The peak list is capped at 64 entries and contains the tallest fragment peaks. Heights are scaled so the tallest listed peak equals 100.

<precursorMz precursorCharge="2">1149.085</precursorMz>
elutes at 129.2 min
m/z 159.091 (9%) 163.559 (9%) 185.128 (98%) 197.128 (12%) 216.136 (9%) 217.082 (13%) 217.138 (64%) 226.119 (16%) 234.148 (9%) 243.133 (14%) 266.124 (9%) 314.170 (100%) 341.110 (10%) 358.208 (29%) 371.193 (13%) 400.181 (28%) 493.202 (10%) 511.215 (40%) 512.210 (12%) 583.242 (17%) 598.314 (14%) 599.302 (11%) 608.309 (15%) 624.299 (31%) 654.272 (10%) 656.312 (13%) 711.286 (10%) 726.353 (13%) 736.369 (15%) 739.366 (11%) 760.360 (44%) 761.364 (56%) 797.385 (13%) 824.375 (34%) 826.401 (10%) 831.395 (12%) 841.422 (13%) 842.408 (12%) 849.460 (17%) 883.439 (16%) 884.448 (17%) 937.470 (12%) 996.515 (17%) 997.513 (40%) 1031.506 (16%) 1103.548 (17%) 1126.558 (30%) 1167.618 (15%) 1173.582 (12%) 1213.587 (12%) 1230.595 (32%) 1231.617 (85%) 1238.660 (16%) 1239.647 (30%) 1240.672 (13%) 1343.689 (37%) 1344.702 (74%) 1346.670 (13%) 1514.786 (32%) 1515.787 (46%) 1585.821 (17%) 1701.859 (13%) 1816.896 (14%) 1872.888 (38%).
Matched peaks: 760.360 y6, 831.395 y7, 1031.506 y9, 1173.582 y11, 1230.595 y12, 1343.689 y13, 185.128 b2, 314.170 b3, 598.314 b6, 217.082 y2-18, 1213.587 y12-17, 841.422 y17-18^2+, 824.375 b9-17, 937.470 b10-17, 371.193 internal AELG, 400.181 internal LGND
What it could be:
1. IAELGNDAGIIGAASLAHQFLES (fairly confident)
Mods: none; Theoretical neutral mass: 2296.1699 Da; Bond coverage: 9 of 22; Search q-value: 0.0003; From protein: Glucokinase (IGS65_005220, A0AAX1JZK8); Protein's organism: Streptococcus mutans; Measured neutral mass: 2296.155 Da; Residues the ladder does not order: I1-A2, L4-N6, D7-I10, S15-L16, H18-S23

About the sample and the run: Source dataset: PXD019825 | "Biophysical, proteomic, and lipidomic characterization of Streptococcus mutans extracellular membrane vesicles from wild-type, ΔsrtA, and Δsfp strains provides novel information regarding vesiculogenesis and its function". Origin (species): Streptococcus mutans serotype C. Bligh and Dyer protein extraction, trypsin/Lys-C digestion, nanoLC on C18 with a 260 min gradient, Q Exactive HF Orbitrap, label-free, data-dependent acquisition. Peptides were generated by digestion with trypsin. Acquisition instrument: Q Exactive HF.